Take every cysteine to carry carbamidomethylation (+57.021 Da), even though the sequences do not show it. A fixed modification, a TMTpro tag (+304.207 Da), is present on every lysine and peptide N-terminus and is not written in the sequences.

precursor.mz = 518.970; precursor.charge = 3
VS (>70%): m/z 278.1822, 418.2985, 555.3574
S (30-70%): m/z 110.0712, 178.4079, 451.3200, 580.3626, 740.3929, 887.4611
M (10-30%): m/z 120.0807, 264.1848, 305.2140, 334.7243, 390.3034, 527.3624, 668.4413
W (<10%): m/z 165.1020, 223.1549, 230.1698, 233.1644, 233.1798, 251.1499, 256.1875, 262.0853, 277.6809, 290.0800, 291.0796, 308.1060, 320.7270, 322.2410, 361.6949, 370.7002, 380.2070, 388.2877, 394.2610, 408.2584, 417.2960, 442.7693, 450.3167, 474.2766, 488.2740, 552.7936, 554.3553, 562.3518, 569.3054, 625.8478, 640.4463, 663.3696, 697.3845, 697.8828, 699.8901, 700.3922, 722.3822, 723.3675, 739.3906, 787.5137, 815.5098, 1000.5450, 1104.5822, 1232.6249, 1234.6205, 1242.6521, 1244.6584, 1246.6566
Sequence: LHLFCEK (prob. 0.99)
Elemental formula: C59[13C]14H117N13[15N]4O17S | Theoretical neutral mass: 1553.8885 Da | Taxon: Homo sapiens | Measured neutral mass: 1553.888 Da | Residues whose order the peaks leave open: none
Annotation:
y1	451.3200
y2	580.3626
y3	740.3929
y3(2+)	370.7002
y4	887.4611
y5	1000.5450
y6(2+)	569.3054
b1	418.2985
b2	555.3574
b2(2+)	278.1822
b3	668.4413
b3(2+)	334.7243
b4	815.5098
b4(2+)	408.2584
b5(2+)	488.2740
b6	1104.5822
b6(2+)	552.7936
y2-18	562.3518
y3-18	722.3822
y3-17	723.3675
y3-18(2+)	361.6949
a1	390.3034
a2	527.3624
a3	640.4463
a4	787.5137
internal HL-28	223.1549
internal HL	251.1499
internal CE-28	262.0853
internal CE	290.0800
internal FC	308.1060
immonium H	110.0712
immonium F	120.0807
cleaved tag	305.2140

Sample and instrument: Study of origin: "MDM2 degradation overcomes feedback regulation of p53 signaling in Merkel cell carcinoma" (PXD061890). The sample analysed here came from Homo sapiens. Proteins were subjected to digestion with trypsin. MS2 spectra: HCD, acquired on Orbitrap Fusion Lumos.